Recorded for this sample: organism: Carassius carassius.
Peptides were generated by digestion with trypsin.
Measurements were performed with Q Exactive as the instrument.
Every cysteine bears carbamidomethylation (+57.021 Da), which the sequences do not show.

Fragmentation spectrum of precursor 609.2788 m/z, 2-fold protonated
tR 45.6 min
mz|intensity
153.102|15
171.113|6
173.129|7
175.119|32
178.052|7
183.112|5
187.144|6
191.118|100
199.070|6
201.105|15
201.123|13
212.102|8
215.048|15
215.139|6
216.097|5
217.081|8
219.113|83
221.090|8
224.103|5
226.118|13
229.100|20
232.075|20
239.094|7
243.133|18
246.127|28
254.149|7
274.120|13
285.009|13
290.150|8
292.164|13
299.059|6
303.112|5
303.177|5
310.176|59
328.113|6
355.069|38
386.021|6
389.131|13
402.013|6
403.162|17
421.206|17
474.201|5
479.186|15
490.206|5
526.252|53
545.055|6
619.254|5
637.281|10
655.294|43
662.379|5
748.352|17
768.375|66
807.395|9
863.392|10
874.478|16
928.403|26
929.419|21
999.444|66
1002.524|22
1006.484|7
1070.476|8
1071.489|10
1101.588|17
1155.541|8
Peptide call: FAACLESEYK
Estimated probability: 0.99
Other contenders: n/a
Modified residues: only the fixed ones; Molecular formula: C54H80N12O18S; Error: -0.3 ppm; Bond coverage: 7 of 9; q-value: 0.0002; Precursor neutral mass: 1216.543 Da; Order not fixed by the main ion series: S7-E8, Y9-K10
What each peak is: 191.118: a2, 199.070: int ES-H2O, 201.105: b2-H2O, 215.139: int LE-CO, 217.081: int ES, 219.113: b2, 232.075: int AC, 243.133: int LE, 246.127: int CL-CO, 274.120: int CL, 290.150: b3, 292.164: y2-H2O, 303.112: int AAC, 310.176: y2, 403.162: int CLE, 421.206: y3-H2O, 474.201: int ACLE, 526.252: y4, 637.281: y5-H2O, 655.294: y5, 768.375: y6, 928.403: y7, 999.444: y8, 1070.476: y9